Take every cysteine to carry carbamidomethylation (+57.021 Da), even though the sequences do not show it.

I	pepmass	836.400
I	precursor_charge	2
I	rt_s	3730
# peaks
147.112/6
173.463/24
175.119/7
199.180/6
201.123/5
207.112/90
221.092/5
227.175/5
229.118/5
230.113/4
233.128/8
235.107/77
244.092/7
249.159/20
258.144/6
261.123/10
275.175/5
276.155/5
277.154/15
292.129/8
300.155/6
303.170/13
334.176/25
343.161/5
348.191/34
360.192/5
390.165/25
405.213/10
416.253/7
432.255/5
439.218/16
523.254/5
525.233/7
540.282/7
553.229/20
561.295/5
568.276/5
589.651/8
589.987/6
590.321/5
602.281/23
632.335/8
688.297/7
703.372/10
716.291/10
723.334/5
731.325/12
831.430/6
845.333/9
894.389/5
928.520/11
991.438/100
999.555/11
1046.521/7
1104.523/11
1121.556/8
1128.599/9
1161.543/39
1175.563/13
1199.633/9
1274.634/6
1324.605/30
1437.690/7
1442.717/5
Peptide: AYIYGLPYEYYEK
Assignment confidence: very high
Intensity explained: 69% | Bond coverage: 11 of 12 | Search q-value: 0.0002 | Measured neutral mass: 1670.785 Da
Marked peaks:
m/z 147.112: y1
m/z 207.112: a2
m/z 221.092: int. YG
m/z 233.128: int. PY-CO
m/z 235.107: b2
m/z 249.159: int. YI-CO
m/z 258.144: y2-H2O
m/z 261.123: int. PY
m/z 276.155: y2
m/z 277.154: int. YI
m/z 334.176: int. IYG
m/z 348.191: b3
m/z 390.165: int. PYE
m/z 439.218: y3
m/z 540.282: a5
m/z 553.229: int. PYEY
m/z 568.276: b5
m/z 602.281: y4
m/z 716.291: int. PYEYY
m/z 731.325: y5
m/z 845.333: int. PYEYYE
m/z 894.389: y6
m/z 991.438: y7
m/z 1104.523: y8
m/z 1161.543: y9
m/z 1324.605: y10
m/z 1437.690: y11

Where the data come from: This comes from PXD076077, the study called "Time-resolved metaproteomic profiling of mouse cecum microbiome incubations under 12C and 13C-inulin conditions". Mouse cecal microbial communities were incubated anaerobically in diluted medium with inulin, either unlabeled or uniformly 13C-labeled, to trace substrate assimilation into proteins by proteomic stable isotope probing. Samples were taken over a 24-hour time course (0–24 h) with biological replicates and analysed by label-free metaproteomics. Protease for the digest: trypsin. MS2 spectra: HCD, acquired on Orbitrap Fusion.